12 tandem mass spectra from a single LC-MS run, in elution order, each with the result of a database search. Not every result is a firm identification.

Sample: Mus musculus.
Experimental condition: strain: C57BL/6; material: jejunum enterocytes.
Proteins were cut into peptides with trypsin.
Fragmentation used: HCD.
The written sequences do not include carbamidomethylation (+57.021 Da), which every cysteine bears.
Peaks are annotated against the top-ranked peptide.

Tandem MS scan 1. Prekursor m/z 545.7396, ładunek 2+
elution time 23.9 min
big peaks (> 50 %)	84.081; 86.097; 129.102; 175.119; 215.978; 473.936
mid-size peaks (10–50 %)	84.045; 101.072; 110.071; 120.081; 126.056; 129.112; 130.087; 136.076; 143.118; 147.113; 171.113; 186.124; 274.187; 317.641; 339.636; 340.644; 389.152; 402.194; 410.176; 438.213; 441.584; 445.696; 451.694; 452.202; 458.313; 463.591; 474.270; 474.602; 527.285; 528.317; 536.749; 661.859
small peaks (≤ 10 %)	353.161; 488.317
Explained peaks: none made
Candidate: unknown
Measured neutral mass: 1089.465 Da

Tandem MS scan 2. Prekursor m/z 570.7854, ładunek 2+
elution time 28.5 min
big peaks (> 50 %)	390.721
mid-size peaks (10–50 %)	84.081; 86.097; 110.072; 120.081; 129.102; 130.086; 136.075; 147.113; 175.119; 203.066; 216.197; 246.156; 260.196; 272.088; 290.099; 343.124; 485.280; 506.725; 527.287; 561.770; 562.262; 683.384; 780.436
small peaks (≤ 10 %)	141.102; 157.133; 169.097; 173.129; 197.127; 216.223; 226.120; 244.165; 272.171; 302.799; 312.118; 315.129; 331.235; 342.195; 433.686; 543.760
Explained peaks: 175.119 (y1); 485.280 (y4); 683.384 (y6); 342.195 (y6²⁺); 780.436 (y7); 390.721 (y7²⁺); 203.066 (b2); 290.099 (b3); 272.088 (b3-H2O); 343.124 (b4-H2O); 141.102 (int. AP-CO); 169.097 (int. AP); 197.127 (int. PV)
Candidate: SDSAPPTPVNR
Estimated confidence: 0.90
Taxon: Mus musculus
Measured neutral mass: 1139.556 Da
Order taken from the database: S1-D2, P6-T7, P8-N10

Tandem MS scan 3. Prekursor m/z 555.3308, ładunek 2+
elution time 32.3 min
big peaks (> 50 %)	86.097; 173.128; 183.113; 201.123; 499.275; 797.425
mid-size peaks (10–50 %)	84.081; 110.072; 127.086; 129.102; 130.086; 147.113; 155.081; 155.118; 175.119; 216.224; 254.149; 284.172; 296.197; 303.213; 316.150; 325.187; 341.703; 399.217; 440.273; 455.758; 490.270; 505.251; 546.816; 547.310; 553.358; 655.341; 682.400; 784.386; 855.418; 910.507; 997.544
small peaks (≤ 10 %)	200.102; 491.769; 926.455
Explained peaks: none made
Candidate: no reliable match
Measured neutral mass: 1108.647 Da
A peptide near this m/z would explain some peaks: LSLDELHRK, 2+, precursor 555.82. Ions: 147.113 (y1); 201.123 (b2); 303.213 (y2); 440.273 (y3); 553.358 (y4); 682.400 (y5); 797.425 (y6); 910.507 (y7); 997.544 (y8)

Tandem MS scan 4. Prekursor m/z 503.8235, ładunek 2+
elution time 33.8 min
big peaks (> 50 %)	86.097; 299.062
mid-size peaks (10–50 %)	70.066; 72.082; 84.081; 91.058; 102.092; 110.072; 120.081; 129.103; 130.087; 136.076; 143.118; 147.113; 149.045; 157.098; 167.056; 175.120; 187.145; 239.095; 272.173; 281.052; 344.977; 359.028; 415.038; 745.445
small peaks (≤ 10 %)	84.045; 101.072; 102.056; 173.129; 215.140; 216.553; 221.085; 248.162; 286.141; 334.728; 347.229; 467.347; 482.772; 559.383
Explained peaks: 147.113 (y1); 347.229 (y3); 559.383 (y5); 129.103 (y1-H2O); 130.087 (y1-NH3); 215.140 (y4-NH3²⁺); 272.173 (b4-H2O²⁺); 72.082 (immonium V); 84.081 (immonium K-NH3); 86.097 (immonium L/I); 136.076 (immonium Y)
Candidate: KRYLVSIK
Estimated confidence: 0.50
Measured neutral mass: 1005.632 Da

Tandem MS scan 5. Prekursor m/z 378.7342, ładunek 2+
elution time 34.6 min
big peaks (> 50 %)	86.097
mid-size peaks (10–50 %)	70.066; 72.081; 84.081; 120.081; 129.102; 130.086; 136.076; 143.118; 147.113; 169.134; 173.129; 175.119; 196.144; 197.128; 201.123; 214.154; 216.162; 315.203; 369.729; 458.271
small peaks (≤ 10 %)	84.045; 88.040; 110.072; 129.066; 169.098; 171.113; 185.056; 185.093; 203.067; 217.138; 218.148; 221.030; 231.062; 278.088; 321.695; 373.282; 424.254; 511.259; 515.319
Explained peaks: 147.113 (y1); 218.148 (y2); 315.203 (y3); 515.319 (y5); 129.102 (y1-H2O); 130.086 (y1-NH3); 201.123 (y2-NH3); 424.254 (b4-H2O); 214.154 (a2); 369.729 (precursor-H2O²⁺); 169.098 (int. PA); 70.066 (immonium P); 84.045 (immonium Q-NH3); 84.081 (immonium K-NH3); 86.097 (immonium L/I)
Candidate: QISLPAK
Estimated confidence: 0.70
Measured neutral mass: 755.454 Da

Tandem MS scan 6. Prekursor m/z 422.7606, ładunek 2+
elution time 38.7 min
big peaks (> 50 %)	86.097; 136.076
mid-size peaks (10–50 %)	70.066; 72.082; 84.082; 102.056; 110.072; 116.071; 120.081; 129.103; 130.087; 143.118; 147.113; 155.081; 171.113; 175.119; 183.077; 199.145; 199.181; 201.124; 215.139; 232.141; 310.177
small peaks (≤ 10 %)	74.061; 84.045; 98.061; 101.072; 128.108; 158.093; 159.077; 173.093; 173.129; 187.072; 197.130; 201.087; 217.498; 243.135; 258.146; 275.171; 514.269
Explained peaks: none made
Candidate: none found
Measured neutral mass: 843.507 Da

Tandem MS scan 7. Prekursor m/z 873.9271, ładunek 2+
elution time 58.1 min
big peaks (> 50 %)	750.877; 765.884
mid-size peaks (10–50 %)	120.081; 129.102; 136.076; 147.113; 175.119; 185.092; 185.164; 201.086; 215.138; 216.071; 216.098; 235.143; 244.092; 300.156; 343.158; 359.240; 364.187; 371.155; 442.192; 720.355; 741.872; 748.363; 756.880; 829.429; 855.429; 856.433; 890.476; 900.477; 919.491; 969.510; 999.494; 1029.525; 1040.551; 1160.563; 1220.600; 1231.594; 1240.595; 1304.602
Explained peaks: none made
Candidate: no peptide assigned
Measured neutral mass: 1745.840 Da

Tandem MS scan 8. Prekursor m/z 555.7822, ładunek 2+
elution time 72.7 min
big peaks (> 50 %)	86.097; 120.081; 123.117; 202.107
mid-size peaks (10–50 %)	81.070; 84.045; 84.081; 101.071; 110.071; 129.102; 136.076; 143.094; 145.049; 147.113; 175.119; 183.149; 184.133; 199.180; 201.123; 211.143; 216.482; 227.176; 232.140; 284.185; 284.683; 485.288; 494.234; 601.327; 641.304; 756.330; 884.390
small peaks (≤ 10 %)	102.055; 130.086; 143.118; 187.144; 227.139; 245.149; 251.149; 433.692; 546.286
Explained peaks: none made
Candidate: no reliable match
Measured neutral mass: 1109.550 Da

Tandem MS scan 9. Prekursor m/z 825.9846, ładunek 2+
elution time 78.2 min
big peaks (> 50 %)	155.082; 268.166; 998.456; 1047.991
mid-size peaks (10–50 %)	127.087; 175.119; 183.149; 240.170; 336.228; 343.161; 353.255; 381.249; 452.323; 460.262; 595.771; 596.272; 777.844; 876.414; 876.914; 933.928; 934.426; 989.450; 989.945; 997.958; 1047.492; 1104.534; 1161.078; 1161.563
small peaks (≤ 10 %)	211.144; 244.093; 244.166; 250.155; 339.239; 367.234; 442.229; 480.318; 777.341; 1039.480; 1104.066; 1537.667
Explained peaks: none made
Candidate: unknown
Measured neutral mass: 1649.955 Da

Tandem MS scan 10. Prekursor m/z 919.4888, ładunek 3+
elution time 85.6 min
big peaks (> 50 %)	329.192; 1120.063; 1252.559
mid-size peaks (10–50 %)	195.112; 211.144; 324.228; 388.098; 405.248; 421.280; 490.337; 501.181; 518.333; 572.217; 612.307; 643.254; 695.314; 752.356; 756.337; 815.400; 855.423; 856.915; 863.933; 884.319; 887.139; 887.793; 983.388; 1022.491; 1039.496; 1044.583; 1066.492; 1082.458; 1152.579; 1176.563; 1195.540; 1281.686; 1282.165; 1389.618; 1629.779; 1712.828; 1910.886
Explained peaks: none made
Candidate: unknown
Measured neutral mass: 2755.445 Da

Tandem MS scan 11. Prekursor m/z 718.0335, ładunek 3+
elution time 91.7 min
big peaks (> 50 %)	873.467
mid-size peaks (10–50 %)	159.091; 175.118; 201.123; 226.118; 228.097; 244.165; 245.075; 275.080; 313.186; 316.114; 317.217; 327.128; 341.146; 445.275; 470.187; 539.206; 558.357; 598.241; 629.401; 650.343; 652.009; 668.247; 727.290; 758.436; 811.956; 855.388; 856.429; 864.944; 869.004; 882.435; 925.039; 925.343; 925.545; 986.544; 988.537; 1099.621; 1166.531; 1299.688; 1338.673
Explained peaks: none made
Candidate: unknown
Measured neutral mass: 2151.079 Da

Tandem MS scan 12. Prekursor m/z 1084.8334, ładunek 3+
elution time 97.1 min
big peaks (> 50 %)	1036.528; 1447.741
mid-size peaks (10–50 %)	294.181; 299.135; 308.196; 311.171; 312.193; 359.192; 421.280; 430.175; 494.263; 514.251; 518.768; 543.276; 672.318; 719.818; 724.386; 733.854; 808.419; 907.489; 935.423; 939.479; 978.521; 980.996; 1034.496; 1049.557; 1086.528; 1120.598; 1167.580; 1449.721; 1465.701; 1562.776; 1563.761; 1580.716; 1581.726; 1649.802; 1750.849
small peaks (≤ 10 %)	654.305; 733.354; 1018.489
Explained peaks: none made
Candidate: none found
Measured neutral mass: 3251.478 Da